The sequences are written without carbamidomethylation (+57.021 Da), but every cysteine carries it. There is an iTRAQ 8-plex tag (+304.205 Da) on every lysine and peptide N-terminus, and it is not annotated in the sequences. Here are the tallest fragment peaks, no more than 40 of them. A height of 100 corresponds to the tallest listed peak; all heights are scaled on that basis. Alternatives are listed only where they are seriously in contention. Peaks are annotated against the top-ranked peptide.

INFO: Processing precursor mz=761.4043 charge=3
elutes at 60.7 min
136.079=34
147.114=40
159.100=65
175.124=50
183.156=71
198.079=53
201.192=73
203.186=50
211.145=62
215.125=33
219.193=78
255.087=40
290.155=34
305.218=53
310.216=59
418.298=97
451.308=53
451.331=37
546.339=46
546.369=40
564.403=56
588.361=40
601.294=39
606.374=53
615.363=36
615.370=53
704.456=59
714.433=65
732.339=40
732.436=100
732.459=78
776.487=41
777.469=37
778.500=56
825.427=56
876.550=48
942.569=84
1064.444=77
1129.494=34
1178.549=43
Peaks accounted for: b1 at 418.298; b4 at 732.459; b4-H2O at 714.433; a4 at 704.456; y14^2 at 825.427; b3-H2O at 615.370; y6-CH4SO at 732.339
Peptide call: IQSVPLVIGQFM(ox)EMVDR
Estimated confidence: very low, 35%
Competing matches: IQSVPLVIGQFMEM(ox)VDR, very low, 25%; IQRQGNLNFGDSMWRR, very low, 5%

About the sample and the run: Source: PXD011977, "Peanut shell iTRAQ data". The origin of the sample is Arachis hypogaea. Cleavage enzyme: trypsin. Which instrument? TripleTOF 5600.